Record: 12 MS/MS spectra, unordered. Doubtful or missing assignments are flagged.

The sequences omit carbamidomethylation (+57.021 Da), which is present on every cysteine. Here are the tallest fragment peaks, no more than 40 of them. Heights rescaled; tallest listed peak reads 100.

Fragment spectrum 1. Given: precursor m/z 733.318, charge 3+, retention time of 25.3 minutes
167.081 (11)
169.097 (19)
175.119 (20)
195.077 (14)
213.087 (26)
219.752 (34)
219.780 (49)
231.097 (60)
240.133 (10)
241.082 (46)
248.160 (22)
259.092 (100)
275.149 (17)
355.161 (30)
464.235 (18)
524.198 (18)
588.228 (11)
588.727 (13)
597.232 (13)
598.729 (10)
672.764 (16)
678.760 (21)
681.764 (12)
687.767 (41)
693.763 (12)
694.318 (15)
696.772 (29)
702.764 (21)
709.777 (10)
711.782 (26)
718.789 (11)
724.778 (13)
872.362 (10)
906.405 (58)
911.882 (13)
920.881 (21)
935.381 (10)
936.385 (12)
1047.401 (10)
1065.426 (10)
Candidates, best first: {"EEVPAADLSDQVPDTESETK and a calcium ion in place of two protons (+37.947 Da), position not fixed by the fragments": "40%", "another sequence or form": "60%"}
Labelled peaks: int(PA) = 169.097, int(PD) = 213.087, a2 = 231.097, int(PAA) = 240.133, b2-18 = 241.082, y2 = 248.160, b2 = 259.092, int(PAAD) = 355.161, y4 = 464.235, y12-17^2 = 678.760, y6 = 694.318, y16^2 = 872.362, y8 = 906.405, y17-18^2 = 911.882, y17^2 = 920.881, b10-18 = 1047.401

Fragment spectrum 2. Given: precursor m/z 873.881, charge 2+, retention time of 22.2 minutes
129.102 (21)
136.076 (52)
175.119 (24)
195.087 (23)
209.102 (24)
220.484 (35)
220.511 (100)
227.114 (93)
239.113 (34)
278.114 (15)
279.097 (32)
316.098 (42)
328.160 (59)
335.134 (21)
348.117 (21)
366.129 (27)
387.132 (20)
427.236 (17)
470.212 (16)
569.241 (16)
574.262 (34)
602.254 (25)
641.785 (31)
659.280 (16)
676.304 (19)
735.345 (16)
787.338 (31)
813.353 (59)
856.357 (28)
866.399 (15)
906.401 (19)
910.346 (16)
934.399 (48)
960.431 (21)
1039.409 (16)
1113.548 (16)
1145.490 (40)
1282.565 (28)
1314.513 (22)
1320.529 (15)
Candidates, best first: {"YDSVHGQFPCEVTHA": "99%"}
Labelled peaks: imm. Y = 136.076, int(HG) = 195.087, y2-18 = 209.102, y2 = 227.114, int(TH) = 239.113, b2 = 279.097, y3 = 328.160, b3-18 = 348.117, b3 = 366.129, int(PCE) = 387.132, y4 = 427.236, int(HGQF) = 470.212, a5 = 574.262, b5 = 602.254, y11^2 = 641.785, b6 = 659.280, b7 = 787.338, y7 = 813.353, b8 = 934.399, y8 = 960.431, y10 = 1145.490, y11 = 1282.565, b11 = 1320.529

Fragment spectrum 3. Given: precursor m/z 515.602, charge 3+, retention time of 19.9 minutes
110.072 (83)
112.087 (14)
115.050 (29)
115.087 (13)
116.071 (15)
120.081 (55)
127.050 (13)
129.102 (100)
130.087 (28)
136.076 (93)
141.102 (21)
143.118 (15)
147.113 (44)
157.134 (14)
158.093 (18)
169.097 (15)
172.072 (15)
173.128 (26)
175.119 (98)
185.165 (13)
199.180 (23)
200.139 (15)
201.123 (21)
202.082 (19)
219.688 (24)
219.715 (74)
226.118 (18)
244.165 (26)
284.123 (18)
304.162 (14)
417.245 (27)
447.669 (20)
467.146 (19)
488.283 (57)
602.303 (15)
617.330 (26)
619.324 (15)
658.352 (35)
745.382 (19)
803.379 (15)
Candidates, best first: {"ISNICNAINGDKPK as its M+1 isotope": "70%", "another sequence or form": "30%"}
Labelled peaks: y1-18 = 129.102, y1-17 = 130.087, y1 = 147.113, a2 = 173.128, b2 = 201.123, y2 = 244.165, y6 = 658.352

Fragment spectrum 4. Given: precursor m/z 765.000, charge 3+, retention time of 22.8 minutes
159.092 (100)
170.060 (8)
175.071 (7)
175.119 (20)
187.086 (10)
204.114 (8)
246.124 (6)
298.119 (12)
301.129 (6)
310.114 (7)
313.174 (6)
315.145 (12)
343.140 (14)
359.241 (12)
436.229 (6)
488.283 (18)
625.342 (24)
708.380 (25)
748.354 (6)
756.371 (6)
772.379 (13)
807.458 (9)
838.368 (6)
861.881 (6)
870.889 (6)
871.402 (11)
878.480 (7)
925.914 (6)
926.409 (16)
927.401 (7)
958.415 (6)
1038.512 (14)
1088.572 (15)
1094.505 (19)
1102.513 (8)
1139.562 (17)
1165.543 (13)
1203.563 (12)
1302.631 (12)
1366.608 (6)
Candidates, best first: {"KCNGNNKCIYFFEYELR + a calcium ion in place of two protons (+37.947 Da) (site open)": "40%", "another sequence or form": "60%"}
Labelled peaks: y1 = 175.119, b13^2 = 838.368, b8-18 = 958.415

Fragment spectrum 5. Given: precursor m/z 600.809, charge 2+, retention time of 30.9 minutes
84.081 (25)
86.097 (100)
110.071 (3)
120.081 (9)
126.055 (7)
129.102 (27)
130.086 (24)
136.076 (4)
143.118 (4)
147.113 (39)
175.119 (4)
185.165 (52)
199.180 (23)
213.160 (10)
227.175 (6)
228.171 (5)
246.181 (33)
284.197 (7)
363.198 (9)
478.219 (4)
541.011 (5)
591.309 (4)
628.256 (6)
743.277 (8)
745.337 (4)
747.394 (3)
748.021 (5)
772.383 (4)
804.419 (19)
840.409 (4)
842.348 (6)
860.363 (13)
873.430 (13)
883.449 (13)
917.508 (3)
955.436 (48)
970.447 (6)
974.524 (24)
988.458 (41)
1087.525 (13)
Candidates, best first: {"LVDTFLEDVK with a sodium ion in place of a proton (+21.982 Da); the site is not settled": "90%"}
Labelled peaks: imm. K-17 = 84.081, imm. L/I = 86.097, imm. F = 120.081, y1-18 = 129.102, y1-17 = 130.086, y1 = 147.113, a2 = 185.165, b2 = 213.160, y2-18 = 228.171, y2 = 246.181, y6 = 772.383, y7 = 873.430, b8 = 955.436, y8-18 = 970.447, y8 = 988.458, y9 = 1087.525

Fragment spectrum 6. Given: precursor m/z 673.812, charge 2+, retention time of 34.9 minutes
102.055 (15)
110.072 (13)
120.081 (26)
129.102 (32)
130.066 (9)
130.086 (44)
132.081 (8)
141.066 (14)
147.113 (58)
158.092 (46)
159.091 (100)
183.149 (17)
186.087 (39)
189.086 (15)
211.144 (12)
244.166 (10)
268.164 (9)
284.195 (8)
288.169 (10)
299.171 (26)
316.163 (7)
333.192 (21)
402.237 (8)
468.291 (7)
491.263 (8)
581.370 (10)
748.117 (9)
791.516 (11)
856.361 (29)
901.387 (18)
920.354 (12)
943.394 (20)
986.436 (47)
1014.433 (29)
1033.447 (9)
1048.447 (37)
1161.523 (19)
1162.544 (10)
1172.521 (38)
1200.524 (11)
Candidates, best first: {"NALFCLDSAWK with a sodium ion in place of a proton (+21.982 Da) (unlocalised)": "90%"}
Labelled peaks: imm. F = 120.081, y1-18 = 129.102, y1-17 = 130.086, y1 = 147.113, a2 = 158.092, imm. W = 159.091, b2 = 186.087, b3 = 299.171, y2-17 = 316.163, y2 = 333.192, y4 = 491.263, b7 = 856.361, y7 = 901.387, b8 = 943.394, a9 = 986.436, b9 = 1014.433, y8 = 1048.447, y9 = 1161.523, a10 = 1172.521, b10 = 1200.524

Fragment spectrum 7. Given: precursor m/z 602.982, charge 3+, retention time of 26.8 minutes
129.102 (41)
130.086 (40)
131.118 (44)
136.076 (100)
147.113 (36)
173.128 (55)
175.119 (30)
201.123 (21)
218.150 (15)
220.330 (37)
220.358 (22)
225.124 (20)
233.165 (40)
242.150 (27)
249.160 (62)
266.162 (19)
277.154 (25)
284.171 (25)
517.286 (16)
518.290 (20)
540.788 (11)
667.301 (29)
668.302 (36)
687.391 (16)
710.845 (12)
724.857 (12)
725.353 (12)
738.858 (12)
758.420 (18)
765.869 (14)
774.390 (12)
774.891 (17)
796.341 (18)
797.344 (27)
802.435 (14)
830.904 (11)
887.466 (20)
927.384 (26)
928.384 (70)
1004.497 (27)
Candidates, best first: {"LQQLEDKLNNELLAK with a calcium ion in place of two protons (+37.947 Da) (unlocalised)": "40%", "another sequence or form": "60%"}
Labelled peaks: y1-18 = 129.102, y1-17 = 130.086, y1 = 147.113, y2-17 = 201.123, y2 = 218.150, b2-17 = 225.124, b2 = 242.150, y9^2 = 540.788, y12-17^2 = 710.845, y6 = 725.353, b12^2 = 738.858, y13-18^2 = 774.390, y13-17^2 = 774.891, b14^2 = 830.904

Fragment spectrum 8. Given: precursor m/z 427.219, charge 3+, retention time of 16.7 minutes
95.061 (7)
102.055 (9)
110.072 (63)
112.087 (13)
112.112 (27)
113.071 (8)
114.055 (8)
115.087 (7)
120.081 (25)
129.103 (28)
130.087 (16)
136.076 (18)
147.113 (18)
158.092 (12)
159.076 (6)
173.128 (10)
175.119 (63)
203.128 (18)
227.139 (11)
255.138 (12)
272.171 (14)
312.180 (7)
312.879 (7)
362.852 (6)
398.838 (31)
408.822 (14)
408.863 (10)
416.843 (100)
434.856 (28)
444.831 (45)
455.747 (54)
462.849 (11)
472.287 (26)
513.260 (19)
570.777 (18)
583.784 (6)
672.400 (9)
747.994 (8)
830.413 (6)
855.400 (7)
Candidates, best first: {"(+26.02)-IDDAREELHR": "70%", "another sequence or form": "30%"}
Labelled peaks: imm. E = 102.055, imm. H = 110.072, imm. R-17 = 112.087, a1 = 112.112, y1-17 = 158.092, y1 = 175.119, a2 = 227.139, b2 = 255.138, y2 = 312.180, y7^2 = 455.747, y8^2 = 513.260, y9^2 = 570.777, b7 = 855.400

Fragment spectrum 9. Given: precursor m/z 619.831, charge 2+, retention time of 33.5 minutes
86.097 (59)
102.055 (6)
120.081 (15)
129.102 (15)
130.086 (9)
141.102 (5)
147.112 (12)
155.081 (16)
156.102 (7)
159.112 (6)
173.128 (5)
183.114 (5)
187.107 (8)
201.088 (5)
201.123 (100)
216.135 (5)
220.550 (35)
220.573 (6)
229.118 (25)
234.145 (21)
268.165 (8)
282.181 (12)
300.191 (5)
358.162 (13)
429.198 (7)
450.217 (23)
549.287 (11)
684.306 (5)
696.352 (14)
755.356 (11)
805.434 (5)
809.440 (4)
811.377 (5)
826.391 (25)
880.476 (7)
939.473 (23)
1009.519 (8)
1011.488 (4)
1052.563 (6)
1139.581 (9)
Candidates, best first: {"VSILAAIDEASK with a sodium ion in place of a proton (+21.982 Da); the site is not settled": "90%"}
Labelled peaks: imm. L/I = 86.097, y1-18 = 129.102, y1-17 = 130.086, y1 = 147.112, a2 = 159.112, b2 = 187.107, y2-18 = 216.135, y2 = 234.145, b3-18 = 282.181, b3 = 300.191, y7 = 755.356, y8 = 826.391, y9 = 939.473, y10 = 1052.563, y11 = 1139.581

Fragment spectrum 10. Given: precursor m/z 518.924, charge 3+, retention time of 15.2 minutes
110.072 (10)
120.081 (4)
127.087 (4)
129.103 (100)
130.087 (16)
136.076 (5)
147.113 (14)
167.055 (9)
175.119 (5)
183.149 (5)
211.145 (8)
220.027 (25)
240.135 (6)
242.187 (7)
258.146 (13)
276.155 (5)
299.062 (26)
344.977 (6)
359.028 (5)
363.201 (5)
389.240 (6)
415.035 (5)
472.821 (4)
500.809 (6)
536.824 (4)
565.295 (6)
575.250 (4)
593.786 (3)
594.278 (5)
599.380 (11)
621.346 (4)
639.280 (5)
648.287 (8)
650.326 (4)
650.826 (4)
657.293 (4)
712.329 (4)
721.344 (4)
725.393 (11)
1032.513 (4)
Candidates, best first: {"LKECCDKPLLEK + a sodium ion in place of a proton (+21.982 Da) (site open)": "90%"}
Labelled peaks: y1-18 = 129.103, y1-17 = 130.087, y1 = 147.113, b2 = 242.187, y2-18 = 258.146, y2 = 276.155, y3 = 389.240, y5 = 599.380, y10-18^2 = 648.287, y10^2 = 657.293, y11^2 = 721.344

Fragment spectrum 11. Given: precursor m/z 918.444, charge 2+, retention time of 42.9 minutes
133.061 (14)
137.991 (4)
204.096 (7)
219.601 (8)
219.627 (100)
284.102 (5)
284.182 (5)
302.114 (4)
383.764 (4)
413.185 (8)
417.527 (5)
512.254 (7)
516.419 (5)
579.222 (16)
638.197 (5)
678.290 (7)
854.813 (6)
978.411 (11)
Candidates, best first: {"(+42.01)-VCNYVNWIQQTIAAN": "40%", "another sequence or form": "60%"}
Labelled peaks: y1 = 133.061, y2 = 204.096, b2-18 = 284.102, b2 = 302.114, b4 = 579.222, b5 = 678.290, b7 = 978.411

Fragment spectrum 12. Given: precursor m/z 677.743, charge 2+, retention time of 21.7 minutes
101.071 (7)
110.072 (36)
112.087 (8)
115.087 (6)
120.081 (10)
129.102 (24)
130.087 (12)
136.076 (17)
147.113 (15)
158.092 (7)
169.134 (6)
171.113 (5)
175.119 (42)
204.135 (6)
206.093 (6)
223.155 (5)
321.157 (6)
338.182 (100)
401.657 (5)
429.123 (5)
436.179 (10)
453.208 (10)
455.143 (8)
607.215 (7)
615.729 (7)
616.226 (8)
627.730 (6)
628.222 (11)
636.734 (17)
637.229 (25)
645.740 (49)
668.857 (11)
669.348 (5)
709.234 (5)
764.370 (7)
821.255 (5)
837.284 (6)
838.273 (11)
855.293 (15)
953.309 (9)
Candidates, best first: {"NMQDM(+15.99)VEDYR with a potassium ion in place of a proton (+37.956 Da) (unlocalised)": "25%", "another sequence or form": "75%"}
Labelled peaks: imm. Q = 101.071, imm. R-17 = 112.087, imm. Y = 136.076, y1-17 = 158.092, y1 = 175.119, y2-17 = 321.157, y2 = 338.182, y3-17 = 436.179, y3 = 453.208, p-64^2 = 645.740, b6-64 = 709.234, b8-64 = 953.309

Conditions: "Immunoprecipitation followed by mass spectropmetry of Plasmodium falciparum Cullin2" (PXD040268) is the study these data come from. The sample was taken from Plasmodium falciparum 3D7. Conditions of this sample: material: asexual blood-stage parasites (saponin-isolated); extract: anti-HA immunoprecipitate. The protease here was trypsin. The mass spectrometer used was Q Exactive HF, with HCD as the fragmentation method.